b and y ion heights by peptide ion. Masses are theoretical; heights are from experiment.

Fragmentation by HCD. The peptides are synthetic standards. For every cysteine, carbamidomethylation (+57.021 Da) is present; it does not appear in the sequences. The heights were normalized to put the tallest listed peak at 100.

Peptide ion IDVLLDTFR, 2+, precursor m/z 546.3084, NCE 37
175.119 29 y1
229.118 83 b2
322.187 7 y2
328.187 39 b3
423.235 79 y3
441.271 4 b4
538.262 45 y4
651.346 100 y5
764.430 88 y6
863.499 56 y7
978.525 59 y8

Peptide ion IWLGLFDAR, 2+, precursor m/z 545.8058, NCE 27
175.119 1 y1
246.156 14 y2
300.171 62 b2
361.183 2 y3
413.255 5 b3
470.276 3 b4
489.264 4 y8++
508.251 9 y4
583.360 1 b5
621.336 6 y5
678.357 58 y6
791.441 100 y7
977.520 10 y8

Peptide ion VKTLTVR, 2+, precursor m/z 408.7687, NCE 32
175.119 12 y1
228.171 10 b2
274.187 1 y2
329.218 2 b3
359.235 12 y6++
375.235 7 y3
488.319 19 y4
589.367 100 y5
717.462 7 y6

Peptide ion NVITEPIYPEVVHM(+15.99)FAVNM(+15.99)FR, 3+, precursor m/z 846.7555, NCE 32
175.119 7 y1
214.119 100 b2
322.187 3 y2
327.203 37 b3
428.250 10 b4
583.266 8 y4
592.771 6 y9++
642.305 2 y10++
682.334 4 y5
691.839 3 y11++
753.371 5 y6
756.360 2 y12++
804.887 45 y13++
886.418 25 y14++
900.440 9 y7
942.960 2 y15++
991.487 45 y16++
1047.475 11 y8
1056.008 2 y17++
1106.532 5 y18++
1156.589 2 b10
1163.074 2 y19++
1184.534 13 y9
1283.602 6 y10
1382.671 2 y11
1511.713 2 y12
1608.766 17 y13
1771.829 2 y14

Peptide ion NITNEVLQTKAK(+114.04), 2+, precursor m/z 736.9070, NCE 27
228.134 66 b2
261.156 60 y1
332.193 23 y2
460.288 28 y3
561.336 53 y4
572.267 44 b5
623.344 40 y10++
671.336 20 b6
679.886 24 y11++
689.394 57 y5
802.478 100 y6
901.547 57 y7
1030.589 32 y8
1144.632 46 y9
1212.658 22 b11
1245.680 63 y10

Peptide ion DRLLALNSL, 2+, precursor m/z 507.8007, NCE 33
132.102 27 y1
219.134 48 y2
272.135 6 b2
285.174 1 b5++
333.177 4 y3
341.716 1 b6++
385.219 6 b3
398.737 1 b7++
442.253 6 b8++
498.303 32 b4
569.341 100 b5
682.425 95 b6
796.468 84 b7
883.500 18 b8

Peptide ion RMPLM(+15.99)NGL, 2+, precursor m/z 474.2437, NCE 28
132.102 39 y1
189.123 24 y2
288.149 60 b2
303.166 15 y3
323.164 43 b5++
380.186 15 b6++
408.696 41 b7++
498.286 100 b4
645.321 82 b5
660.339 16 y6
759.364 21 b6
816.385 31 b7

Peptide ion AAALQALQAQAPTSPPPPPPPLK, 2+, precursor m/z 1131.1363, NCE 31
143.081 3 b2
214.119 18 b3
327.203 14 b4
357.250 5 y3
454.302 23 y4
455.261 23 b5
526.298 42 b6
551.355 56 y5
639.382 26 b7
648.408 57 y6
745.461 100 y7
767.441 15 b8
838.478 21 b9
842.513 38 y8
939.566 67 y9
966.537 8 b10
1026.598 12 y10
1037.574 16 b11
1127.646 2 y11
1224.699 90 y12
1295.736 31 y13
1423.794 13 y14
1494.832 17 y15
1622.890 6 y16
1735.974 3 y17
1807.011 3 y18
1807.970 2 b19